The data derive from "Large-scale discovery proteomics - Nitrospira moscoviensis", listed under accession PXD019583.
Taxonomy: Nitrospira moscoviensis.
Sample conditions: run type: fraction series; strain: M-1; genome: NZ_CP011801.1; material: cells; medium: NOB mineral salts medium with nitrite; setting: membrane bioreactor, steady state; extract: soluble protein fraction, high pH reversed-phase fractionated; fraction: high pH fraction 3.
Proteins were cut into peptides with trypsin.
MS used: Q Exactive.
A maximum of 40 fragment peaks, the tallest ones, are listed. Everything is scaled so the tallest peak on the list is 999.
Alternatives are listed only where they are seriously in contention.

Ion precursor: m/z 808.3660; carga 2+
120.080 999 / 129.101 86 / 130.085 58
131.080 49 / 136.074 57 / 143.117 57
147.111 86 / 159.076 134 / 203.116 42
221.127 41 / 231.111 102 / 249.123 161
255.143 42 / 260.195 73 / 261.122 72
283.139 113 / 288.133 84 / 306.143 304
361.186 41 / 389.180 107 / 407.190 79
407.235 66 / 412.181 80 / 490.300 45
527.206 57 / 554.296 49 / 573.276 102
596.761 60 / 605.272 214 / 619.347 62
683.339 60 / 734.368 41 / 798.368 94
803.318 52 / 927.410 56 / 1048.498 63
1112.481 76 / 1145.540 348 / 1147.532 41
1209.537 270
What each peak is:
y1: 147.111
y2: 260.195
y3: 407.235
y4: 554.296
y5: 683.339
y6: 798.368
y7: 927.410
y9: 1112.481
y10: 1209.537
y10^2: 605.272
b2: 159.076
b3: 306.143
b4: 407.190
y1-18: 129.101
y1-17: 130.085
y4-64: 490.300
y6-64: 734.368
y10-64: 1145.540
y10-64^2: 573.276
y10-17^2: 596.761
b3-18: 288.133
b4-18: 389.180
a2: 131.080
internal-FT-28: 221.127
internal-FT-18: 231.111
internal-FT: 249.123
internal-PGQ: 283.139
internal-PGQE: 412.181
internal-PGQEN[Deamidated]: 527.206
imm(F): 120.080
Likeliest peptide: TGFTPGQEN[Deamidated]EFM[Oxidation]IK
Assignment confidence: secure
Competing matches: none
Modifications: deamidation on N9 and oxidation on M12 | Calculated mass: 1614.7236 Da | Precursor mass error: -3.8 ppm | Share of listed intensity explained: 89% | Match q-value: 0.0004 | Measured neutral mass: 1614.717 Da